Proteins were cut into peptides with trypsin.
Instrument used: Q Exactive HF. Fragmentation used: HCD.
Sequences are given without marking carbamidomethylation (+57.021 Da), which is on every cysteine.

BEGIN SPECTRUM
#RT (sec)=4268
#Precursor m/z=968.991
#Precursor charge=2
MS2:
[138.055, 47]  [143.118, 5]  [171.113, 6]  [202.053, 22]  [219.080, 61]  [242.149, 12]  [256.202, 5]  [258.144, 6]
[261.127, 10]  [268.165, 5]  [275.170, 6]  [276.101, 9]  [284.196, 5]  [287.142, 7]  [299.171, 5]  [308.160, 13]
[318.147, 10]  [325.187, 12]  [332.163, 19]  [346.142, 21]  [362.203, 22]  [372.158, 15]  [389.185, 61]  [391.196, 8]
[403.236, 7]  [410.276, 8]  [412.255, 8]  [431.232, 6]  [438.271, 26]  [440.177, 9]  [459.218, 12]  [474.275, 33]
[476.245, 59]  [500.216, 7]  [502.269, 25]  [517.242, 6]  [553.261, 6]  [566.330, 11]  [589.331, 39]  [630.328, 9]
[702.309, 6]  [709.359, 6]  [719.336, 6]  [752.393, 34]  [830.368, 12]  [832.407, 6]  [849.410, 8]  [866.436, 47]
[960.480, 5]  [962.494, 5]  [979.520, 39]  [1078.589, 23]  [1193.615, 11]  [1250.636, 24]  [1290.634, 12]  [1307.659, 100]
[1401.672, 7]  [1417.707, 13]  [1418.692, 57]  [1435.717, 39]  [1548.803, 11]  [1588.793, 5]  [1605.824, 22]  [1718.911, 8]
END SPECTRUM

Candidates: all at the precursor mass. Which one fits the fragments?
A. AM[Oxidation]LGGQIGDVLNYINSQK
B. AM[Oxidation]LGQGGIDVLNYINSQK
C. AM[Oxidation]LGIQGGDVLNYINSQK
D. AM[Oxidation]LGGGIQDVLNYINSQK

C (AM[Oxidation]LGIQGGDVLNYINSQK).

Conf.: high
Ion assignments: 1307.659 = y12; 219.080 = b2; 389.185 = b4; 476.245 = y4; 1418.692 = y13-NH3; 866.436 = y7; 979.520 = y8; 1435.717 = y13; 589.331 = y5; 752.393 = y6; 474.275 = a5; 438.271 = b5-CH4SO; 502.269 = b5; 1250.636 = y11; 1078.589 = y9; 362.203 = y3; 1605.824 = y15; 332.163 = b3; 1417.707 = y13-H2O; 1290.634 = y12-NH3; 459.218 = y4-NH3; 242.149 = internal IQ; 325.187 = b4-CH4SO; 1548.803 = y14; 1193.615 = y10; 566.330 = b6-CH4SO; 261.127 = internal M[Oxidation]L; 318.147 = internal M[Oxidation]LG; 630.328 = b6; 1718.911 = y16; 849.410 = y7-NH3; 412.255 = internal LGIQ; 391.196 = internal LNY; 431.232 = internal M[Oxidation]LGI; 709.359 = y13-H2O++; 275.170 = y2; 258.144 = y2-NH3; 171.113 = internal LG; 284.196 = internal LGI; 299.171 = internal GIQ; 143.118 = internal LG-CO; 962.494 = y8-NH3; 1588.793 = y15-NH3; 268.165 = b3-CH4SO; 960.480 = p-NH3++